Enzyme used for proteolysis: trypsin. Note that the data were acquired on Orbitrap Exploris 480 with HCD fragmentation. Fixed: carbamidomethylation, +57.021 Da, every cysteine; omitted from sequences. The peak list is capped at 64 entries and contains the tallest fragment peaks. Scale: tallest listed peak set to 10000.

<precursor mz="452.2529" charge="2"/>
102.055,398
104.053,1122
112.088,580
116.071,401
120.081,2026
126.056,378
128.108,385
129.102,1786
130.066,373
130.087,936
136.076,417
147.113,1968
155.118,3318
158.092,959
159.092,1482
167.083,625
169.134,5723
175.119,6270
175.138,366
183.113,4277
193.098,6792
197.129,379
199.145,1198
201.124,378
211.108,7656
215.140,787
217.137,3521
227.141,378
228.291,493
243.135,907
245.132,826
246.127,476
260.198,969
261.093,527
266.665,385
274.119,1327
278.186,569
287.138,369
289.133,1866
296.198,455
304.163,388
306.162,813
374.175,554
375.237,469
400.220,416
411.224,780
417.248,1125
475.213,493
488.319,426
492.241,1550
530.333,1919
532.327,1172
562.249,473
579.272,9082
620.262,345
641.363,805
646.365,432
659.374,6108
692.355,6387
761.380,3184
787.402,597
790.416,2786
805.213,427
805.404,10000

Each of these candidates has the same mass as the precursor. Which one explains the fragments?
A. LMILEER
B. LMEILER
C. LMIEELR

B, namely LMEILER.

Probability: 0.99
What each peak is: y1 = 175.119; y5 = 659.374; a2 = 217.137; y6 = 790.416; y4 = 530.333; y3 = 417.248; imm M = 104.053; y1-NH3 = 158.092; b2 = 245.132; y5-H2O = 641.363; imm R-NH3 = 112.088; b3 = 374.175; y3-NH3 = 400.220; imm E = 102.055; y2 = 304.163; y2-NH3 = 287.138